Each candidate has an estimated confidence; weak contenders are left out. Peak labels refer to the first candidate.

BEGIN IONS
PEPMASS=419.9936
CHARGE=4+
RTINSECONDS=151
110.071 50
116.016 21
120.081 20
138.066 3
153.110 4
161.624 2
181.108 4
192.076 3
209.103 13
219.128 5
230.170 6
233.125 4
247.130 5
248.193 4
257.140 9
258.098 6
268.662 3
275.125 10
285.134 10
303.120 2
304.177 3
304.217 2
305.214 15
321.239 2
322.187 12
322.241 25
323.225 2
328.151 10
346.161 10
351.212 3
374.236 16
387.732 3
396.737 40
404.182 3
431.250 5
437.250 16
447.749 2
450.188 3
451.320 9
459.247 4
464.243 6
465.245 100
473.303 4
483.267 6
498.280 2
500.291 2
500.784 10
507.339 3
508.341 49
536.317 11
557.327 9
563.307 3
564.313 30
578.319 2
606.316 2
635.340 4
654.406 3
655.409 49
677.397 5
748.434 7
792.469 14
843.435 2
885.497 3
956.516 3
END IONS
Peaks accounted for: 451.320: y(1), 508.341: y(2), 655.409: y(3), 792.469: y(4), 396.737: y(4)^2, 500.784: y(6)^2, 557.327: y(7)^2, 465.245: b(1), 564.313: b(2), 677.397: b(3), 748.434: b(4), 885.497: b(5), 437.250: a(1), 536.317: a(2), 181.108: internal AH-CO, 209.103: internal AH, 247.130: internal HH-CO, 257.140: internal HF-CO, 275.125: internal HH, 285.134: internal HF, 322.187: internal LAH, 346.161: internal AHH, 459.247: internal LAHH, 110.071: imm H, 120.081: imm F, 305.214: tag ion
First choice: (tmtpro)-C(cam)VLAHHFGK(tmtpro)
ID confidence: confident
Modified residues: a TMTpro tag on the N-terminus, carbamidomethylation on C1 and a TMTpro tag on K9
Precursor error: -1.5 ppm
Intensity explained: 73%
Bonds covered: 8 of 8
Protein's organism: Homo sapiens
Observed mass: 1675.945 Da
Termini: one end was not made by the enzyme
Order not fixed by the main ion series: none

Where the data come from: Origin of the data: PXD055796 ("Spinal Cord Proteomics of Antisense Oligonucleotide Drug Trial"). Biological source: Homo sapiens. Recorded for this sample: run type: fraction series; material: spinal cord tissue; extract: high-pH reversed-phase peptide fraction; fraction: 24. Peptides were produced with trypsin as the protease. Tandem mass spectra were obtained on Orbitrap Astral by means of HCD fragmentation.